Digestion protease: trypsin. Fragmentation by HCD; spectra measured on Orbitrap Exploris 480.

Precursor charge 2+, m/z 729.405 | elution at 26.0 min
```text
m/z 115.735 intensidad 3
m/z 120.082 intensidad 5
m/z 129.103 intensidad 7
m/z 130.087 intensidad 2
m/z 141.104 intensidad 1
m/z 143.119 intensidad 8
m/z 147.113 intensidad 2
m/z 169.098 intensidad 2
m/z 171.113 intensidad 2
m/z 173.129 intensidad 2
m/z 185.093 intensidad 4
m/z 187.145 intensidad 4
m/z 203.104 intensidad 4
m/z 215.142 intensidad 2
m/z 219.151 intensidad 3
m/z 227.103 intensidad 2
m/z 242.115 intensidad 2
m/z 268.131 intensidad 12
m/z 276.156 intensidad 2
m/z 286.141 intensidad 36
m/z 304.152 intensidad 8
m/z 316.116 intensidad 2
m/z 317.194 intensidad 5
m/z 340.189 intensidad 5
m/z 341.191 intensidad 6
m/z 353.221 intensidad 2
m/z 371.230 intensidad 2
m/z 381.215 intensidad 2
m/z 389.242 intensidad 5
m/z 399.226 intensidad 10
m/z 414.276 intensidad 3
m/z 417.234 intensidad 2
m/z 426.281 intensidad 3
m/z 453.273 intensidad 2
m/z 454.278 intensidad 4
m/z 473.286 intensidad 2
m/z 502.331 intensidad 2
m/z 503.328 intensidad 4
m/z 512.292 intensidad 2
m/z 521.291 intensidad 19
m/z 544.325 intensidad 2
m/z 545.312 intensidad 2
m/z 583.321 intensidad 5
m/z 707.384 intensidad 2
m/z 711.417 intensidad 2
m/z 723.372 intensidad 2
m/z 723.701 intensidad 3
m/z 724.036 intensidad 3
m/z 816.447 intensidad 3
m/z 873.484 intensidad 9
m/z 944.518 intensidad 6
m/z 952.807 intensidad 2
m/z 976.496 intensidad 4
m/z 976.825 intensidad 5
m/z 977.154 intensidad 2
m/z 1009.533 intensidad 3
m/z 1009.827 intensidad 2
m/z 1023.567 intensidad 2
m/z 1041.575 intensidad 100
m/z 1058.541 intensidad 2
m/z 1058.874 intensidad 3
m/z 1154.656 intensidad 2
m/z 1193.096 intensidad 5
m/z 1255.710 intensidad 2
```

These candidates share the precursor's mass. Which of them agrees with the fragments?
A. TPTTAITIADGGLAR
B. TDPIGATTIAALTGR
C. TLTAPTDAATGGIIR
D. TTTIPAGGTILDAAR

(D)
Ion types: b and y; matched: 2 for A, 0 for B, 2 for C and 11 for D.

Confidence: 99%
Interpreted peaks: internal PA-CO (141.104), internal PA (169.098), b2-H2O+ (185.093), internal TI-CO (187.145), b2+ (203.104), internal TI (215.142), a3+ (276.156), b3-H2O+ (286.141), b3+ (304.152), y3+ (317.194), a4+ (389.242), b4-H2O+ (399.226), b4+ (417.234), y11-H2O++ (512.292), y11++ (521.291), y5+ (545.312), y9+ (873.484), y10+ (944.518), y11-H2O+ (1023.567), y11+ (1041.575), y12+ (1154.656), y13+ (1255.710)